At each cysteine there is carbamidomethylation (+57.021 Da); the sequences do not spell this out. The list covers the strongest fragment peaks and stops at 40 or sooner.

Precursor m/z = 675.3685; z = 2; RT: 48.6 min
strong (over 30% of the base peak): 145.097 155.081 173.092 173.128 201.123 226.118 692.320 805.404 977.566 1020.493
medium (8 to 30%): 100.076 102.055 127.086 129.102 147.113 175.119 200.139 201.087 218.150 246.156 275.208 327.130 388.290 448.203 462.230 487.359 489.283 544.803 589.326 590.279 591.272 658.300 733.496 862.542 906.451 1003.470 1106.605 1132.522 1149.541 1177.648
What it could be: no confident match
Observed mass: 1348.722 Da

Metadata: The sample under study is from Homo sapiens. Cleaved with trypsin. Instrument used: Q Exactive. Fragmentation used: HCD.